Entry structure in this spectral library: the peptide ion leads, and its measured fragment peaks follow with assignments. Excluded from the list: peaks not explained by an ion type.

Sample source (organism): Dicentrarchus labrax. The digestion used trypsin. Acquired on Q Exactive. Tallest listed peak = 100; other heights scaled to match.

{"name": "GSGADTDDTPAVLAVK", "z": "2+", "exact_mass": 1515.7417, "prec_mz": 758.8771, "mz_values": [127.050, 129.102, 130.086, 145.061, 147.113, 184.071, 202.082, 216.098, 244.092, 245.124, 246.181, 268.166, 273.119, 317.218, 370.135, 381.249, 430.302, 452.285, 471.183, 529.367, 697.461, 798.503, 913.533, 1028.552, 1129.603, 1244.631], "intensity_values": [27, 44, 35, 22, 61, 100, 48, 19, 32, 57, 28, 19, 34, 47, 35, 18, 61, 45, 27, 21, 86, 44, 34, 53, 51, 41], "annotation": ["b2-H2O", "y1-H2O", "y1-NH3", "b2", "y1", "b3-H2O", "b3", "int. SGA", "int. GAD", "a4", "y2", "int. PAV", "b4", "y3", "b5-H2O", "int. PAVL", "y4", "int. PAVLA", "b6-H2O", "y5", "y7", "y8", "y9", "y10", "y11", "y12"]}
Match confidence: firm

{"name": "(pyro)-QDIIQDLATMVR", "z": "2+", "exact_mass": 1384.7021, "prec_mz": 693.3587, "mz_values": [101.071, 104.053, 175.119, 199.180, 227.066, 227.175, 233.095, 242.150, 244.092, 257.160, 274.187, 300.155, 312.155, 340.150, 357.177, 388.200, 405.228, 425.239, 428.213, 435.223, 453.234, 458.239, 506.275, 577.313, 581.291, 690.395, 696.317, 787.411, 805.422, 915.468, 916.454, 933.481, 1046.565, 1047.573], "intensity_values": [7, 7, 38, 6, 3, 3, 3, 17, 15, 5, 17, 3, 16, 27, 27, 5, 22, 25, 4, 4, 29, 8, 40, 68, 9, 52, 15, 5, 100, 8, 18, 78, 5, 6], "annotation": ["immonium Q", "immonium M", "y1", "int. II-CO", "b2", "int. II", "int. TM", "int. IQ", "int. QD", "y2-NH3", "y2", "int. DLA", "a3", "b3", "int. IQD", "y3-NH3", "y3", "a4", "int. QDLA", "b4-H2O", "b4", "y8-H2O²⁺", "y4", "y5", "b5", "y6", "b6", "y7-H2O", "y7", "y8-H2O", "y8-NH3", "y8", "y9", "y9 M+1"]}
Match confidence: firm

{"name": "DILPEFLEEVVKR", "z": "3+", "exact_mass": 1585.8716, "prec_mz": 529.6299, "mz_values": [120.081, 158.092, 175.119, 183.149, 199.108, 201.123, 211.144, 227.102, 229.118, 233.164, 261.159, 277.118, 286.188, 303.214, 340.186, 342.202, 374.170, 390.202, 402.281, 415.899, 487.256, 501.351, 510.298, 519.241, 565.813, 574.820, 614.339, 616.297, 623.346, 623.847, 630.393, 679.888, 745.338, 759.435, 872.518, 1019.588, 1131.610, 1148.632], "intensity_values": [10, 1, 18, 3, 20, 100, 3, 31, 34, 4, 2, 2, 1, 6, 3, 2, 15, 1, 7, 2, 5, 9, 5, 1, 3, 4, 1, 3, 16, 16, 17, 4, 3, 27, 21, 30, 2, 14], "annotation": ["immonium F", "y1-NH3", "y1", "int. LP-CO", "int. PE-CO", "a2", "int. LP", "int. PE", "b2", "int. FL-CO", "int. FL", "int. EF", "y2-NH3", "y2", "int. LPE", "b3", "int. PEF", "int. EFL", "y3", "y10³⁺", "int. LPEF", "y4", "y8²⁺", "int. EFLE", "y9-H2O²⁺", "y9²⁺", "y10-H2O²⁺", "int. PEFLE", "y10²⁺", "y10²⁺ M+1", "y5", "y11²⁺", "int. PEFLEE", "y6", "y7", "y8", "y9-NH3", "y9"]}
Match confidence: firm